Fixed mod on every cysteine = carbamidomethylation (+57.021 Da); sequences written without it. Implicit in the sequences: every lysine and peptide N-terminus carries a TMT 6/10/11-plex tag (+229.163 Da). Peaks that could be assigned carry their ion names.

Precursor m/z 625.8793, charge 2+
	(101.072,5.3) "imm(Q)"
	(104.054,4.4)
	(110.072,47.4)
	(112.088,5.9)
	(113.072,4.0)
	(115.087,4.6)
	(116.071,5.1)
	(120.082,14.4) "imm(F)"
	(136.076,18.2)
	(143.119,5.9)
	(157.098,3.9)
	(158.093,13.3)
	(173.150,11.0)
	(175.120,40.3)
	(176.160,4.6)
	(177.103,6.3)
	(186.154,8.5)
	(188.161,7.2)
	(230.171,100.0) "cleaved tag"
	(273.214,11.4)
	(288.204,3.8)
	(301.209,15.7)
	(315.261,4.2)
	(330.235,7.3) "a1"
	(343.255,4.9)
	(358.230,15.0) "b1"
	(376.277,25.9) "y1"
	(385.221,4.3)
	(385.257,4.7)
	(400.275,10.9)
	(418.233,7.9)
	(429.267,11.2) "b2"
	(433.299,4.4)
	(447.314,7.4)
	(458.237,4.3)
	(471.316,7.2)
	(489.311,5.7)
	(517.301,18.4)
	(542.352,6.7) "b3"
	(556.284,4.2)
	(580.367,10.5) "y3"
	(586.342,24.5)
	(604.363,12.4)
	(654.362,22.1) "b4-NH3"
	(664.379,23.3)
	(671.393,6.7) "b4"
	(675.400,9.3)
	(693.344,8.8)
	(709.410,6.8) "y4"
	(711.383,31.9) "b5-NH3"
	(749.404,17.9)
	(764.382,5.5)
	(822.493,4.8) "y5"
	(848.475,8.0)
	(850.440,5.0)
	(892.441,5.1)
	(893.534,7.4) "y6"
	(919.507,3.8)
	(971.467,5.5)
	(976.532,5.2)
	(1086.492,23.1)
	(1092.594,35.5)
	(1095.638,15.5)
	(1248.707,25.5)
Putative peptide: QALEGFK
Estimated confidence: confident
PTMs: only the fixed ones
Calculated mass: 1249.7436 Da
Error: +0.3 ppm
Matched intensity: 34%
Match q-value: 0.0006
Protein match: Dual-action ribosomal maturation protein DarP (darP, Q0K886)
Protein positions: 106-112
Observed mass: 1249.744 Da
Residues the ladder does not order: G5-F6

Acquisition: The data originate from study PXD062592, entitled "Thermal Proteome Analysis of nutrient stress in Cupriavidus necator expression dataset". Source species: Cupriavidus necator H16. Cells lysed in urea or heated over a 30–100 °C gradient then lysed; tryptic digestion, TMT-10plex labelling for thermal profiling; nano-LC C18, 300 min gradient; Q Exactive positive mode, top-12 DDA HCD; MaxQuant search. Conditions of this sample: strain: H16; material: cells. Digestion: trypsin. Run on Q Exactive. Charge deconvolution was applied to those fragments whose charge was readable.